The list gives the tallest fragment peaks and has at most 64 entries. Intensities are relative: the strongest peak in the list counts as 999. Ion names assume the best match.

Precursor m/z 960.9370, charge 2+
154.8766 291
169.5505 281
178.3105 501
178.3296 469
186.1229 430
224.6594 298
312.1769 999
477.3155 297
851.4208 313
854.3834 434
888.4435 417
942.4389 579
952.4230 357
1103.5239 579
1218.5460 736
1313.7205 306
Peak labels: {"y2 +HR": 312.1769, "y8": 888.4435, "y10 +SQ": 1103.5239, "y16^2+": 854.3834, "b13": 1218.5460, "a2": 186.1229, "precursor-17^2+": 952.4230}
Hits:
1. NVSDSSIDSQGGAYIDHR, high, 90%
PTMs: none; Elemental formula: C78H121N25O32; Calculated monoisotopic mass: 1919.8609 Da; Mass error: -0.8 ppm; Explained intensity: 54%; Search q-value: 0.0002; Measured neutral mass: 1919.859 Da

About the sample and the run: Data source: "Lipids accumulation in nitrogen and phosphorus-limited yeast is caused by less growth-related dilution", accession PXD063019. The study's record names Yarrowia lipolytica and Rhodotorula toruloides. Experimental condition: strain: IFO0880; material: cells; method: label-free data-dependent acquisition, Orbitrap Fusion Lumos. Digest: trypsin. Fragmentation technique: HCD.